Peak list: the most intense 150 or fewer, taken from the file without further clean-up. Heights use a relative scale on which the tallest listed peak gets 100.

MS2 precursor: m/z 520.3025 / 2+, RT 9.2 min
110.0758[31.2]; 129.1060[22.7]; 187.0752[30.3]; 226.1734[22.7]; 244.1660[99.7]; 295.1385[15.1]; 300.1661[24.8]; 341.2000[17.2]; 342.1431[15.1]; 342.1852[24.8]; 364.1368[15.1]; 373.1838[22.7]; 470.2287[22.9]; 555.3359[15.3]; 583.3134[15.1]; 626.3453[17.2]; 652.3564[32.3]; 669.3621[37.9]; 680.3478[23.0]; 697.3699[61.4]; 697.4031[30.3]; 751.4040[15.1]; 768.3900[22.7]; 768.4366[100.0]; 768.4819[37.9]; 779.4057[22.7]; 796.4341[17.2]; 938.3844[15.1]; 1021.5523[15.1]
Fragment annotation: 244.1660 y2, 373.1838 b3, 470.2287 b4, 583.3134 b5, 697.3699 b6, 796.4341 b7, 680.3478 b6-NH3, 779.4057 b7-NH3, 768.4366 a7
Candidates:
#1 RSEPLNVPK | confident
Monoisotopic mass: 1038.5822 Da; Precursor mass error: +7.9 ppm; Bonds covered: 5 of 8; Observed mass: 1038.590 Da; Residues the ladder does not order: R1-E3, P8-K9

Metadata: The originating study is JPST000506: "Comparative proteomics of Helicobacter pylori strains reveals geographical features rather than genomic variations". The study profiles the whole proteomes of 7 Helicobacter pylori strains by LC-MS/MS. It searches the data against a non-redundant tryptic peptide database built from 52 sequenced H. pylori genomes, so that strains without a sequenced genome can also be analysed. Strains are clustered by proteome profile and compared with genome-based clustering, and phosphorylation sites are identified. Conditions of this sample: organism: Helicobacter pylori. The sample was digested using trypsin.